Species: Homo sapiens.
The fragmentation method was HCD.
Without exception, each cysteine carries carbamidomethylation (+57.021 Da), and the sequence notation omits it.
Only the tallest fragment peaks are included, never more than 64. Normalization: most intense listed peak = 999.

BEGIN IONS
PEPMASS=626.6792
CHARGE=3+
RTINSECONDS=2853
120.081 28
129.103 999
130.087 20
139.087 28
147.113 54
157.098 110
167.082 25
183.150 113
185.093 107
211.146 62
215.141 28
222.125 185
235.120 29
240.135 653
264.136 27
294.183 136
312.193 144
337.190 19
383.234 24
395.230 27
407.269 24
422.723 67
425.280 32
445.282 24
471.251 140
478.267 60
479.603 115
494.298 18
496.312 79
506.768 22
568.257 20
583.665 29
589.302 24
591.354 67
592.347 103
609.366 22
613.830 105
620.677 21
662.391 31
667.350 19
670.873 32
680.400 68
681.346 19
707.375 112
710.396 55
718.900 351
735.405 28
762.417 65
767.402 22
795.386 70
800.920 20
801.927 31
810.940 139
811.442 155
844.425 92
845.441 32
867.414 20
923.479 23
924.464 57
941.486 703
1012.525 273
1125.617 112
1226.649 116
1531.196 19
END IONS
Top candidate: EKPSPLTLAPHDFANIK
Probability: 99%
Mods: none | Calculated monoisotopic mass: 1877.0047 Da | Error: +5.9 ppm | Explained intensity: 86% | Bond coverage: 13 of 16 | Protein's organism: Homo sapiens | Measured neutral mass: 1877.016 Da
What each peak is: 129.103 is y(1)-18 | 941.486 is y(8) | 240.135 is b(2)-18 | 718.900 is y(13)(2+) | 1012.525 is y(9) | 811.442 is y(15)(2+) M+1 | 312.193 is internal-PLT | 471.251 is y(8)(2+) | 810.940 is y(15)(2+) | 294.183 is internal-PLT-18 | 1226.649 is y(11) | 183.150 is internal-PL-28 | 1125.617 is y(10) | 707.375 is y(6) | 157.098 is internal-PS-28 | 185.093 is internal-PS | 613.830 is y(11)(2+) | 592.347 is y(5) | 844.425 is y(7) | 496.312 is internal-PLTLA | 422.723 is y(7)(2+) | 762.417 is y(14)(2+) | 211.146 is internal-PL | 924.464 is y(8)-17 | 710.396 is y(13)-17(2+) | 147.113 is y(1) | 425.280 is internal-PLTL | 801.927 is y(15)-18(2+) | 583.665 is y(16)(3+) | 235.120 is internal-PH | 215.141 is internal-LT | 735.405 is b(7)-18 | 120.081 is imm. F | 395.230 is internal-PSPL | 167.082 is internal-PS-18 | 445.282 is y(4) | 923.479 is y(8)-18 | 506.768 is y(9)(2+) | 609.366 is internal-PSPLTL | 620.677 is precursor-18(3+) | 568.257 is internal-PHDFA | 130.087 is y(1)-17 | 800.920 is b(15)-18(2+) | 337.190 is b(3)-18